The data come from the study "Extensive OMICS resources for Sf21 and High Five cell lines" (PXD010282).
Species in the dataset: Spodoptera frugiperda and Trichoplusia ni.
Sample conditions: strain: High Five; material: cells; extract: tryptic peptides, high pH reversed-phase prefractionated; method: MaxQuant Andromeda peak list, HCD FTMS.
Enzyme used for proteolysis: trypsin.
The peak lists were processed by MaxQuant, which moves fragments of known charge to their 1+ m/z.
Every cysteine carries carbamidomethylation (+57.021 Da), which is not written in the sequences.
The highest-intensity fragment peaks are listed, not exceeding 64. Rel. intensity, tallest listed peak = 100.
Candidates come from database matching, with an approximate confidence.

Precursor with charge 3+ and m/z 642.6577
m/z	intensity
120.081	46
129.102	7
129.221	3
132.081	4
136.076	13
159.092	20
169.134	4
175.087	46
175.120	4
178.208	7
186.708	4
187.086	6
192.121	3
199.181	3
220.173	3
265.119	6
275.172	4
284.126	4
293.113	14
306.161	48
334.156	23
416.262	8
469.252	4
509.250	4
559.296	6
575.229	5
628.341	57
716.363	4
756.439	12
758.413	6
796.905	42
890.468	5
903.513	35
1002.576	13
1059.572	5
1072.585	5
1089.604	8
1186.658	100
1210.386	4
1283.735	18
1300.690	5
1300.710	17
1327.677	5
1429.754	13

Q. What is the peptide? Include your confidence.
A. FWYENPSVFKPDQLR
P(correct): 99%

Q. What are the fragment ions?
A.
imm. F: 120.081
imm. Y: 136.076
imm. W: 159.092
y1: 175.120
int. YE-CO: 265.119
int. YE: 293.113
a2: 306.161
b2: 334.156
y3: 416.262
y5: 628.341
y6: 756.439
y13++: 796.905
y7: 903.513
y8: 1002.576
y9-NH3: 1072.585
y9: 1089.604
y10: 1186.658
y11: 1300.710
y12: 1429.754

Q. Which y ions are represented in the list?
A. y1, y3, y5, y6, y7, y8, y9, y10, y11, y12 and y13.

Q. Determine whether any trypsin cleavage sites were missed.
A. It has none.

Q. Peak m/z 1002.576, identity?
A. The identity of the m/z 1002.576 peak is y8: the last 8 residues (VFKPDQLR), charge 1+.